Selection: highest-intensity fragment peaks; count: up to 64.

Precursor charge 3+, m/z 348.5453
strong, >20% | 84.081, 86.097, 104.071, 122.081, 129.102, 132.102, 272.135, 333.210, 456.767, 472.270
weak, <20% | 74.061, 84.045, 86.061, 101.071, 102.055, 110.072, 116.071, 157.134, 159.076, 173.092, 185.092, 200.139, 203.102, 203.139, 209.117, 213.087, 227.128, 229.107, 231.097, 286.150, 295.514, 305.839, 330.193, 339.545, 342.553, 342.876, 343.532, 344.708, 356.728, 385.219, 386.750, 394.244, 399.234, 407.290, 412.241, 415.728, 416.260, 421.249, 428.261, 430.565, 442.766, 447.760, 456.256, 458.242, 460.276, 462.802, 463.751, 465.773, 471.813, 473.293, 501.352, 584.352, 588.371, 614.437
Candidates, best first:
1. RDLAKKEAL, probability 0.99
Chemical formula: C45H82N14O14
Precursor mass error: +0.6 ppm
Intensity explained: 41%
Backbone bonds with an ion: 7 of 8
Protein match: Chromodomain-helicase-DNA-binding protein 1 (CHD1, O14646)
Protein's organism: Homo sapiens
Neutral mass: 1042.614 Da
Order taken from the database: R1-D2
Labelled peaks: E-H2O immonium 84.045; K-NH3 immonium 84.081; L/I immonium 86.097; E immonium 102.055; y1 132.102; y2 203.139; b2 272.135; b6(2+) 356.728; b3 385.219; y7(2+) 386.750; b7-H2O(2+) 412.241; b7(2+) 421.249; a4 428.261; b8-H2O(2+) 447.760; b4 456.256; b8(2+) 456.767; y4 460.276; b5 584.352; y5 588.371

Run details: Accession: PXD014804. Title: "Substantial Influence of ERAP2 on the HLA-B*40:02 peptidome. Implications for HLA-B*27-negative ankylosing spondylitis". The sample originates from Homo sapiens. The study asks how the aminopeptidase ERAP2 shapes the peptide repertoire presented by HLA-B*40:02, an MHC class I allele linked to ankylosing spondylitis. HLA-B*40:02-bound peptides from wild-type and CRISPR ERAP2-knockout C1R-B*40:02 transfectant cells were compared by label-free quantitative LC-MS/MS, with three independent preparations per cell line. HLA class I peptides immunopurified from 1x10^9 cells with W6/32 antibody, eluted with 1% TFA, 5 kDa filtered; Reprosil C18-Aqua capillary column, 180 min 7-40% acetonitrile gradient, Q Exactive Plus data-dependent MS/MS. Recorded for this sample: strain: HMy2.C1R transfected with HLA-B*40:02; material: B lymphoblastoid cells; extract: HLA class I-bound peptides (W6/32 immunoaffinity, acid elution). The analysis was done without digesting the sample with a protease. Frag. method: HCD.